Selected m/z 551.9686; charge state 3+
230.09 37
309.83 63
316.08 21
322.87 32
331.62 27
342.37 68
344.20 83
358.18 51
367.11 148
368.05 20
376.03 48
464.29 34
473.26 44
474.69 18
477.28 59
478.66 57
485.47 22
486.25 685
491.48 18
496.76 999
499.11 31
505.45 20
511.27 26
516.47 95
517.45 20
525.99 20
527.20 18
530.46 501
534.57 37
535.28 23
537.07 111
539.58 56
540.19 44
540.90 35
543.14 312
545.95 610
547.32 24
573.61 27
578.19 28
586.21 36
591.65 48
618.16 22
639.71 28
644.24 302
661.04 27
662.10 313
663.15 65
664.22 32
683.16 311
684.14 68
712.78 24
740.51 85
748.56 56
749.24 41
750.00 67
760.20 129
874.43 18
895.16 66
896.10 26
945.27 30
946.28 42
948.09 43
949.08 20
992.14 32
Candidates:
- (tmt)-HPPTPPDPSGGLPR - confident
Modifications: a TMT 6/10/11-plex tag on the N-terminus
Elemental formula: C71[13C]4H117N20[15N]O21
Precursor mass error: +0.1 ppm
Explained intensity: 64%
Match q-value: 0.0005
Protein's organism: Mus musculus
Labelled peaks:
230.09 37 unassigned
309.83 63 unassigned
316.08 21 unassigned
322.87 32 unassigned
331.62 27 unassigned
342.37 68 unassigned
344.20 83 unassigned
358.18 51 unassigned
367.11 148 b1
368.05 20 b1 iso1
376.03 48 unassigned
464.29 34 unassigned
473.26 44 unassigned
474.69 18 unassigned
477.28 59 unassigned
478.66 57 unassigned
485.47 22 unassigned
486.25 685 b7²⁺
491.48 18 unassigned
496.76 999 y10²⁺
499.11 31 y5
505.45 20 unassigned
511.27 26 unassigned
516.47 95 unassigned
517.45 20 unassigned
525.99 20 unassigned
527.20 18 unassigned
530.46 501 unassigned
534.57 37 b8²⁺
535.28 23 unassigned
537.07 111 unassigned
539.58 56 unassigned
540.19 44 unassigned
540.90 35 unassigned
543.14 312 b3-H2O
545.95 610 p-H2O³⁺
547.32 24 y11²⁺
573.61 27 unassigned
578.19 28 b9²⁺
586.21 36 y6
591.65 48 unassigned
618.16 22 unassigned
639.71 28 unassigned
644.24 302 y13²⁺
661.04 27 unassigned
662.10 313 b4
663.15 65 b4 iso1
664.22 32 unassigned
683.16 311 y7
684.14 68 y7 iso1
712.78 24 unassigned
740.51 85 b13²⁺
748.56 56 unassigned
749.24 41 unassigned
750.00 67 unassigned
760.20 129 unassigned
874.43 18 unassigned
895.16 66 y9
896.10 26 y9 iso1
945.27 30 unassigned
946.28 42 unassigned
948.09 43 unassigned
949.08 20 unassigned
992.14 32 unassigned

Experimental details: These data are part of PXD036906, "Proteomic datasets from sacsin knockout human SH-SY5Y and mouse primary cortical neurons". The sample was prepared from Mus musculus. Enzymatic digestion was performed using trypsin. The peptide ions were fragmented by CID. Fragment tolerance: 0.5 m/z.